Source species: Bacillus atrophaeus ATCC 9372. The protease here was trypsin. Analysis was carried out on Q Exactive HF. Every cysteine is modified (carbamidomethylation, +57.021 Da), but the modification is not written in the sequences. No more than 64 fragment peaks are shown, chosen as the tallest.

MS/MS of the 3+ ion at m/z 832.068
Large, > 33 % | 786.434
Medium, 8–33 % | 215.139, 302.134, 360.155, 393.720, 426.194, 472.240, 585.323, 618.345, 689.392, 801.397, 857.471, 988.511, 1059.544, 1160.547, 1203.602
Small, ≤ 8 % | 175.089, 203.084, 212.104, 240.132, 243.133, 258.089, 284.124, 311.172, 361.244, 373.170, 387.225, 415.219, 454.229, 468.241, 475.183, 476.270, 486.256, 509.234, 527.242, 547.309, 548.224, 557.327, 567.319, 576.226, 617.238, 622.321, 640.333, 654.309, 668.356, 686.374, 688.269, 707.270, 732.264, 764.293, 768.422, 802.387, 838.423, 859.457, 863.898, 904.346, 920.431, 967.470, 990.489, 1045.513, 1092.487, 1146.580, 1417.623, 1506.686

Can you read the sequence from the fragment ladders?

Precursor: m/z 832.068; charge: 3+; neutral mass: 2493.182 Da.

y series, C-terminal residue first, counted from water plus a proton (19.018):
y? 361.244: +342.226 = an open gap
y? 476.270: +115.026 = D
y? 547.309: +71.039 = A
y? 618.345: +71.036 = A
y? 786.434: +168.089 = tentatively A + P, order unknown
y? 857.471: +71.037 = A
y? 988.511: +131.040 = M
y? 1059.544: +71.033 = A
y? 1146.580: +87.036 = S
y? 1203.602: +57.022 = G
Subtracting the last y ion from MH+: 1290.59 = an open gap

With a proton (1.007) as the starting point, the b ladder from the N-terminus reads:
b? 302.134: +301.127 = an open gap
b? 415.219: +113.085 = L/I
b? 472.240: +57.021 = G
b? 585.323: +113.083 = L/I
b? 686.374: +101.051 = T
b? 801.397: +115.023 = D
b? 1045.513: +244.116 = tentatively F + P, or L/I + M, order unknown
b? 1160.547: +115.034 = D
b? 1506.686: +346.139 = an open gap

Given the precursor mass, the b ion at 1160.547 and the y ion at 1203.602 break bonds that are 131.05 apart: M

What the steps support is [301.127]LGLTD[244.116]DMGSAMA[168.089]AAD[342.226]; they leave the rest open. Any L could be I.

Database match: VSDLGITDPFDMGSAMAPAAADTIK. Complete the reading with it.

VSD weighs 301.127, for the gap of 301.127.
PF weighs 244.121, for the gap of 244.116.
PA weighs 168.090, for the gap of 168.089.
TIK weighs 342.227, for the gap of 342.226.
The peptide's calculated mass is 2493.177 Da.

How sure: 99%
Explained peaks:
mz,ion
786.434,y8
857.471,y9
988.511,y10
393.720,y8^2
360.155,internal DPF
585.323,b6
1160.547,b11
302.134,b3
801.397,b8
618.345,y6
472.240,b5
1059.544,y11
426.194,internal PAAAD
215.139,internal IT
1203.602,y13
547.309,y5
476.270,y4
373.170,internal SDLG
361.244,y3
527.242,internal PAAADT
284.124,b3-H2O
768.422,y8-H2O
1417.623,b14-H2O
1146.580,y12
387.225,a4
686.374,b7
475.183,internal DPFD
311.172,internal APAA
1506.686,b15
1045.513,b10
415.219,b4
557.327,a6
668.356,b7-H2O
240.132,internal APA
175.089,internal AM-CO
454.229,b5-H2O
203.084,internal AM